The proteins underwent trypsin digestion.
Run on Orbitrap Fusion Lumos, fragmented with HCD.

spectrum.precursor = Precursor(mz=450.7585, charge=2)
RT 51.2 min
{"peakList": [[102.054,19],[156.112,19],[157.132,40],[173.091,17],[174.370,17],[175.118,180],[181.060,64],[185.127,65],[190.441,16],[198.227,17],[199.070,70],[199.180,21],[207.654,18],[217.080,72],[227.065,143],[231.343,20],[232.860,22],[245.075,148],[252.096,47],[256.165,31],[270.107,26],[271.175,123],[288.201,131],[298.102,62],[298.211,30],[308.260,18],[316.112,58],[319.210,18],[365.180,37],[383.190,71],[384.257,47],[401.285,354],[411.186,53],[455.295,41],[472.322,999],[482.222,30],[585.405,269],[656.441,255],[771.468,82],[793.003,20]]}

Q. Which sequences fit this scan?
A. EDALALIR
Match confidence: firm

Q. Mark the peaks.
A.
a(1) 102.054
int. AL-CO 157.132
y(1) 175.118
int. AL 185.127
a(2) 217.080
b(2)-H2O 227.065
b(2) 245.075
int. ALA 256.165
y(2)-NH3 271.175
y(2) 288.201
b(3)-H2O 298.102
int. LAL 298.211
b(3) 316.112
y(3)-NH3 384.257
y(3) 401.285
b(4)-H2O 411.186
y(4)-NH3 455.295
y(4) 472.322
b(5)-H2O 482.222
y(5) 585.405
y(6) 656.441
y(7) 771.468

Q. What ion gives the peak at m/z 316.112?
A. m/z 316.112 is b(3): the first 3 residues (EDA), charge 1+.